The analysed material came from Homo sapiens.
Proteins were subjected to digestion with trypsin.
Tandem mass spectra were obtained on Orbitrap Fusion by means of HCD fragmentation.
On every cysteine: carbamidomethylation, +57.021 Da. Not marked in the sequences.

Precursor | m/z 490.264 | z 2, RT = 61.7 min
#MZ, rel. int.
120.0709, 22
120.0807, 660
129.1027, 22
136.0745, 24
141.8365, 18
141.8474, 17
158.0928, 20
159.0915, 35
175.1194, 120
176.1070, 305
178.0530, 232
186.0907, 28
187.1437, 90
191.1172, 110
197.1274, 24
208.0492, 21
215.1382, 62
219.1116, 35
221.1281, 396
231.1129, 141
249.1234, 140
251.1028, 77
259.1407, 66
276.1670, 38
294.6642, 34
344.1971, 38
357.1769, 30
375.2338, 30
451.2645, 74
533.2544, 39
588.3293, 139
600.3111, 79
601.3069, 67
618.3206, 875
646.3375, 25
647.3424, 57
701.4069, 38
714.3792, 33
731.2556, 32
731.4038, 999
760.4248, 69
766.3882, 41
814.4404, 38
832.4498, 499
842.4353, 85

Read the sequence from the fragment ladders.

Charge 2+ and m/z 490.264 put the neutral mass of the precursor at 978.513 Da.

The y ladder begins at 19.018 (water plus a proton) and is read from the C-terminus:
y1 175.1194: +156.1016 = R
y2 276.1670: +101.0476 = T
y3 375.2338: +99.0668 = V
y5 618.3206: +243.0868 = a mass that would fit D + Q, or E + N, or G + W
y6 731.4038: +113.0832 = L/I
y7 832.4498: +101.0460 = T
Whole peptide (MH+) minus the last y ion: 147.07 = F

That gives FTL<243.0868>VTR; these steps do not settle the rest. L stands for leucine or isoleucine, which have the same mass.

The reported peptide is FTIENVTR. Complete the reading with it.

Gap 243.0868 -> EN (243.086)
The peptide's calculated mass is 978.513 Da.

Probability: 99%
Interpreted peaks: 731.40 y(6)+, 618.32 y(5)+, 120.08 imm(F), 832.45 y(7)+, 221.13 a(2)+, 231.11 b(2)-H2O+, 249.12 b(2)+, 175.12 y(1)+, 187.14 int TI-CO, 600.31 y(5)-H2O+, 259.14 y(2)-NH3+, 215.14 int TI, 276.17 y(2)+, 344.20 b(3)-H2O+, 814.44 y(7)-H2O+, 714.38 y(6)-NH3+, 375.23 y(3)+, 357.18 int IEN, 197.13 int TI-H2O, 158.09 y(1)-NH3+